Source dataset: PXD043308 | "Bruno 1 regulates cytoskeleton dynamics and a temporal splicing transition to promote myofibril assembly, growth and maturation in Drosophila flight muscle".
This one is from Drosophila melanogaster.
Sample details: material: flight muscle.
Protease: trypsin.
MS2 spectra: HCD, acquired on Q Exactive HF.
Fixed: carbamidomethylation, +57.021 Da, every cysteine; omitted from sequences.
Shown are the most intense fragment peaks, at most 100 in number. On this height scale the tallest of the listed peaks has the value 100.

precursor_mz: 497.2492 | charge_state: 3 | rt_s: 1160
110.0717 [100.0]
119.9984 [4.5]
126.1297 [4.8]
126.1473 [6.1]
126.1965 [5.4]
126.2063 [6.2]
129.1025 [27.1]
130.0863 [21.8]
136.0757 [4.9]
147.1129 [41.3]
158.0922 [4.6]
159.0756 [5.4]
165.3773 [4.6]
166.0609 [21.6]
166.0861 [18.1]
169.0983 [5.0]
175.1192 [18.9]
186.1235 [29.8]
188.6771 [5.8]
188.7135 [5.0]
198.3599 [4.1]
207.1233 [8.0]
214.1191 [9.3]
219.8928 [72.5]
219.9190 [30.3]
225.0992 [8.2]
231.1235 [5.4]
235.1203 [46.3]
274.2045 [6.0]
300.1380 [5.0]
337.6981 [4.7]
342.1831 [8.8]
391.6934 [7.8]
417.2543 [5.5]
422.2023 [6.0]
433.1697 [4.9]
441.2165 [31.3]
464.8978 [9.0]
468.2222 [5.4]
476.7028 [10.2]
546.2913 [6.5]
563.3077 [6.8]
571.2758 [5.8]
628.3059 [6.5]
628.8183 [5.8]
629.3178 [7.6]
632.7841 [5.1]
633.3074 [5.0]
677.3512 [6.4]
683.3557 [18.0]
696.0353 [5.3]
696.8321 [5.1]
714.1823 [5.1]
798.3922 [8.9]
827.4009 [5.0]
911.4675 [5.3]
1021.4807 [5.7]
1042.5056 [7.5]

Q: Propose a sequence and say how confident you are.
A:
#1 PHNVMIDHENRK - 99%

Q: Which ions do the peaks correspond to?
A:
147.1129	y1
417.2543	y3
546.2913	y4
683.3557	y5
342.1831	y5++
798.3922	y6
911.4675	y7
1042.5056	y8
628.3059	y10++
696.8321	y11++
464.8978	y11+++
235.1203	b2
129.1025	y1-H2O
130.0863	y1-NH3
207.1233	a2
110.0717	H immonium